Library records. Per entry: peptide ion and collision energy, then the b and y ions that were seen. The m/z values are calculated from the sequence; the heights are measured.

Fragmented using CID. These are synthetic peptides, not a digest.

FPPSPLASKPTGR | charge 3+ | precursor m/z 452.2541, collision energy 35
  167.10 (1) (y3++)
  175.12 (1) (y1)
  232.14 (1) (y2)
  245.13 (16) (b2)
  323.19 (1) (y6++)
  333.19 (1) (y3)
  342.18 (1) (b3)
  358.71 (1) (y7++)
  415.25 (1) (y8++)
  429.21 (1) (b4)
  430.24 (3) (y4)
  463.77 (4) (y9++)
  507.29 (1) (y10++)
  526.27 (1) (b5)
  555.82 (100) (y11++)
  558.34 (1) (y5)
  562.31 (1) (b11++)
  604.34 (6) (y12++)
  639.35 (1) (b6)
  645.37 (1) (y6)
  710.39 (1) (b7)
  716.40 (1) (y7)
  797.42 (1) (b8)
  829.49 (1) (y8)
  925.51 (1) (b9)
  926.54 (1) (y9)
  1013.57 (1) (y10)

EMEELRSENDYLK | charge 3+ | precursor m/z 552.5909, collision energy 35
  212.13 (1) (y3++)
  260.20 (3) (y2)
  261.09 (1) (b2)
  326.67 (2) (y5++)
  390.13 (1) (b3)
  391.19 (1) (y6++)
  394.68 (1) (b6++)
  423.26 (2) (y3)
  434.71 (5) (y7++)
  438.20 (1) (b7++)
  512.76 (100) (y8++)
  519.18 (1) (b4)
  538.29 (4) (y4)
  559.74 (1) (b9++)
  569.30 (67) (y9++)
  617.26 (1) (b10++)
  632.26 (1) (b5)
  633.82 (70) (y10++)
  652.33 (30) (y5)
  698.34 (50) (y11++)
  698.79 (50) (b11++)
  755.33 (1) (b12++)
  763.86 (1) (y12++)
  781.37 (3) (y6)
  788.36 (1) (b6)
  868.40 (13) (y7)
  875.39 (1) (b7)
  1004.44 (1) (b8)
  1024.51 (1) (y8)
  1118.48 (1) (b9)
  1137.59 (1) (y9)

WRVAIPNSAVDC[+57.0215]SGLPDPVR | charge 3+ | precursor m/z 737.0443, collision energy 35
  257.15 (1) (b4++)
  274.19 (1) (y2)
  292.16 (2) (y5++)
  343.19 (2) (b2)
  362.22 (1) (b6++)
  371.24 (11) (y3)
  377.22 (2) (y7++)
  419.24 (1) (b7++)
  442.26 (5) (b3)
  462.76 (1) (b8++)
  498.27 (8) (b9++)
  500.75 (4) (y9++)
  513.29 (11) (b4)
  547.81 (3) (b10++)
  558.26 (4) (y10++)
  583.32 (73) (y5)
  605.32 (6) (b11++)
  607.80 (8) (y11++)
  626.38 (16) (b5)
  643.31 (6) (y12++)
  685.34 (13) (b12++)
  696.40 (10) (y6)
  723.43 (9) (b6)
  728.85 (27) (b13++)
  753.43 (11) (y7)
  757.36 (13) (b14++)
  792.38 (15) (y15++)
  813.91 (100) (b15++)
  837.47 (3) (b7)
  840.46 (11) (y8)
  848.92 (2) (y16++)
  862.43 (5) (b16++)
  884.44 (4) (y17++)
  919.95 (8) (b17++)
  924.51 (3) (b8)
  933.97 (4) (y18++)
  968.47 (3) (b18++)
  995.54 (4) (b9)
  1000.49 (6) (y9)
  1012.02 (1) (y19++)
  1018.01 (3) (b19++)
  1094.61 (5) (b10)
  1115.52 (7) (y10)
  1209.64 (1) (b11)
  1214.58 (3) (y11)
  1285.62 (1) (y12)
  1369.67 (1) (b12)
  1626.81 (2) (b15)

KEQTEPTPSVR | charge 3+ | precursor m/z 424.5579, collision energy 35
  175.12 (3) (y1)
  181.11 (1) (y3++)
  193.61 (1) (b3++)
  229.64 (54) (y4++)
  244.13 (1) (b4++)
  258.14 (3) (b2)
  274.19 (2) (y2)
  280.16 (1) (y5++)
  308.65 (15) (b5++)
  328.69 (75) (y6++)
  357.18 (4) (b6++)
  361.22 (11) (y3)
  386.20 (6) (b3)
  393.21 (1) (y7++)
  407.70 (100) (b7++)
  456.23 (1) (b8++)
  458.27 (64) (y4)
  487.25 (10) (b4)
  499.74 (4) (b9++)
  507.76 (1) (y9++)
  549.28 (1) (b10++)
  559.32 (2) (y5)
  572.29 (5) (y10++)
  616.29 (63) (b5)
  656.37 (21) (y6)
  713.35 (1) (b6)
  785.42 (1) (y7)
  814.39 (22) (b7)
  886.46 (1) (y8)

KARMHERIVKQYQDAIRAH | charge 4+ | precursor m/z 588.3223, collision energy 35
  189.78 (1) (y5+++)
  192.11 (1) (y3++)
  200.14 (1) (b2)
  227.11 (10) (y2)
  228.13 (4) (y6+++)
  244.14 (2) (b4++)
  270.81 (1) (y7+++)
  284.17 (7) (y5++)
  312.67 (4) (b5++)
  325.17 (3) (y8+++)
  341.53 (6) (b8+++)
  341.69 (6) (y6++)
  356.24 (6) (b3)
  374.55 (3) (b9+++)
  377.19 (5) (b6++)
  383.21 (15) (y3)
  405.71 (3) (y7++)
  410.55 (2) (y10+++)
  417.25 (4) (b10+++)
  455.25 (18) (b7++)
  459.93 (6) (b11+++)
  481.27 (5) (y12+++)
  487.25 (30) (y8++)
  487.28 (30) (b4)
  496.30 (44) (y4)
  511.79 (10) (b8++)
  514.29 (45) (b12+++)
  533.30 (28) (y13+++)
  551.28 (77) (y9++)
  556.98 (88) (b13+++)
  561.32 (74) (b9++)
  567.34 (90) (y5)
  595.32 (9) (b14+++)
  615.32 (6) (y10++)
  624.34 (10) (b5)
  625.37 (45) (b10++)
  665.68 (14) (y16+++)
  682.36 (100) (y6)
  689.40 (41) (b11++)
  721.40 (9) (y12++)
  741.40 (36) (y18+++)
  753.38 (17) (b6)
  810.42 (26) (y7)
  892.47 (8) (b14++)
  909.48 (1) (b7)
  932.50 (1) (y15++)
  973.48 (11) (y8)
  998.02 (1) (y16++)
  1022.57 (10) (b8)
  1062.58 (1) (b17++)
  1101.54 (1) (y9)
  1111.59 (1) (y18++)
  1121.64 (1) (b9)